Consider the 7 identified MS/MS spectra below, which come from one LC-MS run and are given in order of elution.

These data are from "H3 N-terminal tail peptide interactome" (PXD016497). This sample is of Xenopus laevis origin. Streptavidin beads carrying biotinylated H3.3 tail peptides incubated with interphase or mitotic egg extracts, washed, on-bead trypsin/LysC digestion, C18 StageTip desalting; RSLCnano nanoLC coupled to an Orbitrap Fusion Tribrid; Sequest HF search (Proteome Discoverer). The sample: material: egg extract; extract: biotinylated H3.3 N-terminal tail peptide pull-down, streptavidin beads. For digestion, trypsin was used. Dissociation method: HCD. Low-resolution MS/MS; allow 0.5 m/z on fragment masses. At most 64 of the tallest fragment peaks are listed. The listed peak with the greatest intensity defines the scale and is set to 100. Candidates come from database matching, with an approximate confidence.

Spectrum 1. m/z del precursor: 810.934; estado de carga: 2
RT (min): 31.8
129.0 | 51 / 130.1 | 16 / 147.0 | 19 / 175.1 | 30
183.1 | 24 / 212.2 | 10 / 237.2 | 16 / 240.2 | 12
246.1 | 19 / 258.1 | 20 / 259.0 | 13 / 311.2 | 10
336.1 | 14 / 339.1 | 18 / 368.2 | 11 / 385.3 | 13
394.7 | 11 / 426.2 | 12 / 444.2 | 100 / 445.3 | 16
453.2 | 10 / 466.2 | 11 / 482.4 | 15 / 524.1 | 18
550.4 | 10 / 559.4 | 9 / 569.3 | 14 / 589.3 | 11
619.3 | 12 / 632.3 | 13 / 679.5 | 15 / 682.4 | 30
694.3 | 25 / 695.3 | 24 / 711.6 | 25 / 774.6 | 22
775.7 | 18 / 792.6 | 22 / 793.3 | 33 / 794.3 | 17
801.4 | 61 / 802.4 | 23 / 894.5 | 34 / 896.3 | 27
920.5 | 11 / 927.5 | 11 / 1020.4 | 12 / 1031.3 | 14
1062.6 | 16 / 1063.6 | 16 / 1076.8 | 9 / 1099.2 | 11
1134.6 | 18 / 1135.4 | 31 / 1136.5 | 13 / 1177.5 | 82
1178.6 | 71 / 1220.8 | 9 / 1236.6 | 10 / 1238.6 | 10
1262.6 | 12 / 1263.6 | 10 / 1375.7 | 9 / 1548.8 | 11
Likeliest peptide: LDRPPDTPAVDPTVK - 0.99
Bond coverage: 6 of 14
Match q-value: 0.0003
Measured neutral mass: 1619.853 Da
Order not shown by the fragments: L1-R3, P4-D6, T7-V10, P12-T13
Peak annotations: 147.0: y1 | 246.1: y2 | 444.2: y4 | 559.4: y5 | 927.5: y9 | 1236.6: y12 | 694.3: b6 | 1177.5: b11 | 589.3: b11(2+) | 1375.7: b13 | 129.0: y1-18 | 426.2: y4-18 | 368.2: b3-17 | 482.4: b9(2+) or b4 | 801.4: precursor-18(2+) | 445.3: y4 13C | 1178.6: b11 13C

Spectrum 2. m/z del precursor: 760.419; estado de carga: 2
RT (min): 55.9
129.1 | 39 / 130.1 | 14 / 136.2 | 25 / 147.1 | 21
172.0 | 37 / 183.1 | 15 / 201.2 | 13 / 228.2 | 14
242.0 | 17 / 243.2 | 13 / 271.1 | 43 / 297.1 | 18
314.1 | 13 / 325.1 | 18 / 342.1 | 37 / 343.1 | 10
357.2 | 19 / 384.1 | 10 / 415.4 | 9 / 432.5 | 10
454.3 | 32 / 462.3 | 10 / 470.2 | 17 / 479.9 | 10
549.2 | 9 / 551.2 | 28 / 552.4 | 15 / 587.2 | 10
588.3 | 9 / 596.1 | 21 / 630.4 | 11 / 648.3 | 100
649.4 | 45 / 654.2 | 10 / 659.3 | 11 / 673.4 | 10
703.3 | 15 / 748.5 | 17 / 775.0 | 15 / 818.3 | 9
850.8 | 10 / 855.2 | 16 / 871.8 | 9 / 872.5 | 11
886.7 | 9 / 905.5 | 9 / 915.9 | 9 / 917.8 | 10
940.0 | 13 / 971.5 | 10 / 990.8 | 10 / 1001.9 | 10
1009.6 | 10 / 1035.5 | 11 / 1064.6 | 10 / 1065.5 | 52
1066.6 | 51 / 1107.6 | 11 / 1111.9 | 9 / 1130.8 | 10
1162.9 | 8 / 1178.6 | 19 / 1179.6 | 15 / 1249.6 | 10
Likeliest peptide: GNVAIGCSAVPPPPIK - 0.99
Bond coverage: 9 of 15
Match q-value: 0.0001
Measured neutral mass: 1518.823 Da
Order not shown by the fragments: G1-N2, G6-C7, S8-V10, P14-I15
Peak annotations: 147.1: y1 | 357.2: y3 | 454.3: y4 | 648.3: y6 | 905.5: y9 | 1065.5: y11 | 1178.6: y12 | 1249.6: y13 | 172.0: b2 | 271.1: b3 | 342.1: b4 | 872.5: b10 | 129.1: y1-18 | 630.4: y6-18 | 325.1: b4-17 | 314.1: a4 | 649.4: y6 13C | 1179.6: y12 13C

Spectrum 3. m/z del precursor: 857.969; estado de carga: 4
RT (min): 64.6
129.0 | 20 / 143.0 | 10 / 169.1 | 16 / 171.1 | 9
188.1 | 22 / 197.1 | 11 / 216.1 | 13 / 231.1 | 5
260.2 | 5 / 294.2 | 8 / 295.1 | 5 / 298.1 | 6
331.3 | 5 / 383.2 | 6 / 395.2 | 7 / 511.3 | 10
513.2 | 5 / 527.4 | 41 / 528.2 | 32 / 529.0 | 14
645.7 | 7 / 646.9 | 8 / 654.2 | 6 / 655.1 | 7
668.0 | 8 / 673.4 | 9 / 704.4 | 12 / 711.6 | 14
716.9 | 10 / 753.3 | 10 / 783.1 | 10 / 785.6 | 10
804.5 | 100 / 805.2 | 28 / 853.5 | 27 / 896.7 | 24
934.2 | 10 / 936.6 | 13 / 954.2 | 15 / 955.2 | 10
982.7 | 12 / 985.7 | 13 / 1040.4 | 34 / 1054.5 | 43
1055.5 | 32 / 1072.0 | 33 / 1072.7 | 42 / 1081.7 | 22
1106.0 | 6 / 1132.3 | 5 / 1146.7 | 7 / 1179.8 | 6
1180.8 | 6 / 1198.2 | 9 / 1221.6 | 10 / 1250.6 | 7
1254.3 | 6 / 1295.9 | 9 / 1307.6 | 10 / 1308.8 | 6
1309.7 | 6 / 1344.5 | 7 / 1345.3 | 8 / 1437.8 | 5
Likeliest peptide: NTPPVTSLQVTEKQVEIKEGPVPVSEDPVAIK - 0.90
Bond coverage: 7 of 31
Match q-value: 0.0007
Measured neutral mass: 3427.847 Da
Order not shown by the fragments: N1-T2, P3-I17, K18-E19, G20-V22, P23-D27, P28-V29, I31-K32
Peak annotations: 260.2: y2 | 331.3: y3 | 527.4: y5 | 1054.5: y10 | 1307.6: y13 | 783.1: y15(2+) | 1072.0: y30(3+) | 216.1: b2 | 129.0: y1-18 | 188.1: a2 | 853.5: precursor-18(4+) | 1055.5: y10 13C | 1308.8: y13 13C

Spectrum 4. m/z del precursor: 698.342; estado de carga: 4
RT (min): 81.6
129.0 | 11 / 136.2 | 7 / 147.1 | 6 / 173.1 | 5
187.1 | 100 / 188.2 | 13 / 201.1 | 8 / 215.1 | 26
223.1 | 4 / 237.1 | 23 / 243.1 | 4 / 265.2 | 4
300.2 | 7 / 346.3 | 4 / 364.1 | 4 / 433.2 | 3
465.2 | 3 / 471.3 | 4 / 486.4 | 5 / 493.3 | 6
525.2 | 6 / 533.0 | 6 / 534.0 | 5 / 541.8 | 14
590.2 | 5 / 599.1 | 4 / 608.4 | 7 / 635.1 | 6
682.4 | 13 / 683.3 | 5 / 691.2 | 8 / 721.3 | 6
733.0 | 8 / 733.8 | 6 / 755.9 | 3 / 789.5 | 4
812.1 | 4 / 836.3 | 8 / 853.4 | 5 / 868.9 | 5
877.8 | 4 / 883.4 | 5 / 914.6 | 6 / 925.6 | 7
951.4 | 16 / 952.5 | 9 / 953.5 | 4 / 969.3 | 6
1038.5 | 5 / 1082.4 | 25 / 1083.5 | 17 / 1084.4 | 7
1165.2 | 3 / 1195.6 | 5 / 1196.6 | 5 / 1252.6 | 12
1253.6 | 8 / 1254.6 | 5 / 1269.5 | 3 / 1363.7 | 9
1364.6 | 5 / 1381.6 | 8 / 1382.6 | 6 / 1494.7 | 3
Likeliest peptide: TILSANNDHMAQIEGLMDDIDFKAK - 0.99
Bond coverage: 14 of 24
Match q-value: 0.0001
Measured neutral mass: 2789.339 Da
Order not shown by the fragments: T1-I2, L3-A5, N6-Q12, K23-A24
Peak annotations: 147.1: y1 | 346.3: y3 | 493.3: y4 | 608.4: y5 | 721.3: y6 | 836.3: y7 | 951.4: y8 | 1082.4: y9 | 1195.6: y10 | 1252.6: y11 | 1381.6: y12 | 691.2: y12(2+) | 1494.7: y13 | 215.1: b2 | 486.4: b5 | 129.0: y1-18 | 201.1: y2-17 | 590.2: y5-18 | 1363.7: y12-18 | 682.4: y12-18(2+) | 187.1: a2 | 300.2: a3 | 541.8: y9(2+) or y14(3+) | 952.5: y8 13C | 1083.5: y9 13C | 1253.6: y11 13C | 1382.6: y12 13C

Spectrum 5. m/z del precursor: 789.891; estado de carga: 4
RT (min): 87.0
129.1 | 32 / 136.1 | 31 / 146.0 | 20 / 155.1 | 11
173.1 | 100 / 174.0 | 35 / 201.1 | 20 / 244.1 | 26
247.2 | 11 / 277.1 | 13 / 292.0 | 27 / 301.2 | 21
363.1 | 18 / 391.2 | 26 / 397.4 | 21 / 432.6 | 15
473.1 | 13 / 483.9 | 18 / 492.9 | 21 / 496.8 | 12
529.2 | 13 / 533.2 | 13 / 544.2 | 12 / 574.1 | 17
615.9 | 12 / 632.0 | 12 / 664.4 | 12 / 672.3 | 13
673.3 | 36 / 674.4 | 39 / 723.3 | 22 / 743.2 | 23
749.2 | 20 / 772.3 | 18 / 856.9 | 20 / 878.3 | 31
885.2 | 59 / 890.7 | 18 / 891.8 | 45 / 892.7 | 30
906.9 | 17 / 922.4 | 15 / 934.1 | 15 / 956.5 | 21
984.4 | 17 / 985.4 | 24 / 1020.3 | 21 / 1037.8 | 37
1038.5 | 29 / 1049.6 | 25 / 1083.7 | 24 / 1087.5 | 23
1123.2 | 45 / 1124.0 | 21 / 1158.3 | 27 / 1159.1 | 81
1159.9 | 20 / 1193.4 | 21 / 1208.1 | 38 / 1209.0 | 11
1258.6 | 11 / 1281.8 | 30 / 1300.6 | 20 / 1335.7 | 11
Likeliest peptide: (+42.01)-MEGKPGLQTVYQAVQALYHDPDPSGKER - 0.90
Bond coverage: 9 of 27
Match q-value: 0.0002
Measured neutral mass: 3155.535 Da
Order not shown by the fragments: M1-K4, P5-G6, L7-T9, Y11-Q12, V14-L17, Y18-D20, P21-D22, P23-R28
Peak annotations: 673.3: y6 | 885.2: y8 | 1300.6: y11 | 856.9: y15(2+) | 891.8: y16(2+) | 1037.8: y18(2+) | 1087.5: y19(2+) | 1258.6: y22(2+) | 890.7: y24(3+) | 984.4: b9 | 492.9: b9(2+) | 723.3: b13(2+) | 146.0: a1 | 136.1: imm. Y

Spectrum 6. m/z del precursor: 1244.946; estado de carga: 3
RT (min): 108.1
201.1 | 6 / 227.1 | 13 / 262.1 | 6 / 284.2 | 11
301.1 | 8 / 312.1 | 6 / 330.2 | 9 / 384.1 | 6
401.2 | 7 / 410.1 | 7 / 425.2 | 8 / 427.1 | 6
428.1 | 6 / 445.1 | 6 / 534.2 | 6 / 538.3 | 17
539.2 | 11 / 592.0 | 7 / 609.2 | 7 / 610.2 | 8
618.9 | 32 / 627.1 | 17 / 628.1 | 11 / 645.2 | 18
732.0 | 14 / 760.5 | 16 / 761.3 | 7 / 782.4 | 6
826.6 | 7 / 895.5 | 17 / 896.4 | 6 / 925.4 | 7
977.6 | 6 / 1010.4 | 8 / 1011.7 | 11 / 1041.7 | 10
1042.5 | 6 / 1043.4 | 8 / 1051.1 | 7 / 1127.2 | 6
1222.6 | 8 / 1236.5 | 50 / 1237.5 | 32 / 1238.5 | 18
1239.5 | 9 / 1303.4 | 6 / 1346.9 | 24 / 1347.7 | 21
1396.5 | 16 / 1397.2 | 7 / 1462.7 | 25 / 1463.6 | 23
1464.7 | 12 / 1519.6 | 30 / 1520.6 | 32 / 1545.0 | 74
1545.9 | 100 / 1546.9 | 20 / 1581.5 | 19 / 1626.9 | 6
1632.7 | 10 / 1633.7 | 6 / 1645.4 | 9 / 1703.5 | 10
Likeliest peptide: GSGQDEAPSLVSSRPLTALSFLGPEPEDLEDLYSR - 0.99
Bond coverage: 17 of 34
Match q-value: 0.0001
Protein's organism: Xenopus laevis
Measured neutral mass: 3731.816 Da
Order not shown by the fragments: G1-Q4, E6-A7, P8-L10, S13-S20, P24-E25, P26-E27, E30-D31, S34-R35
Peak annotations: 262.1: y2 | 425.2: y3 | 538.3: y4 | 782.4: y6 | 895.5: y7 | 1010.4: y8 | 1236.5: y10 | 618.9: y10(2+) | 1462.7: y12 | 732.0: y12(2+) | 1519.6: y13 | 760.5: y13(2+) | 1632.7: y14 | 1303.4: y23(2+) | 1346.9: y24(2+) | 1396.5: y25(2+) | 1545.0: y28(2+) | 330.2: b4 | 445.1: b5 | 645.2: b7 | 977.6: b20(2+) | 1051.1: b21(2+) | 312.1: b4-18 | 427.1: b5-18 | 627.1: b7-18 | 1127.2: b23-18(2+) | 896.4: y7 13C | 1237.5: y10 13C | 1463.6: y12 13C | 1520.6: y13 13C | 1633.7: y14 13C

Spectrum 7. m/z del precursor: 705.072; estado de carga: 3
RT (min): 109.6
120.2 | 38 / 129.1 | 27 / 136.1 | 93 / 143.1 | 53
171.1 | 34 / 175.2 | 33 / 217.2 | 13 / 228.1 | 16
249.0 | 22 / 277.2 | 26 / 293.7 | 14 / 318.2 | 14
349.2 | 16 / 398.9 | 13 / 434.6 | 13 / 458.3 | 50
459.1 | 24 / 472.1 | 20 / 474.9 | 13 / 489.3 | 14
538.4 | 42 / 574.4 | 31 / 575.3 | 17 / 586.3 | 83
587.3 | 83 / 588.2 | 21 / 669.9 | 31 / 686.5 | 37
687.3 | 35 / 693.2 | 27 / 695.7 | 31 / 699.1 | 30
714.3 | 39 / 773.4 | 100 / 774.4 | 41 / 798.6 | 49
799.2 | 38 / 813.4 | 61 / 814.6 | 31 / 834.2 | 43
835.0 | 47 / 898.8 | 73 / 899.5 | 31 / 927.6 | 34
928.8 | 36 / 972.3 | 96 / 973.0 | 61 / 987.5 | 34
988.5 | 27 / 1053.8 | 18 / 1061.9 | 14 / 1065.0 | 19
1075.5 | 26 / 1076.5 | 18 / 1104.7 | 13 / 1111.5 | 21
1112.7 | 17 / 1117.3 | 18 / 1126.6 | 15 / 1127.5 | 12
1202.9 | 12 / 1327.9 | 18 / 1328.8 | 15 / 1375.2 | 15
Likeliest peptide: GIFEALRPLETLSVEGLIR - 0.99
Bond coverage: 10 of 18
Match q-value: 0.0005
Measured neutral mass: 2112.194 Da
Order not shown by the fragments: G1-I2, L6-E10, T11-L12, G16-I18
Peak annotations: 175.2: y1 | 458.3: y4 | 587.3: y5 | 686.5: y6 | 773.4: y7 | 987.5: y9 | 798.6: y14(2+) | 834.2: y15(2+) | 898.8: y16(2+) | 972.3: y17(2+) | 171.1: b2 | 318.2: b3 | 1126.6: b10 | 714.3: b13(2+) | 143.1: a2 | 699.1: precursor-18(3+) | 120.2: imm. F | 588.2: y5 13C | 774.4: y7 13C | 988.5: y9 13C | 1127.5: b10 13C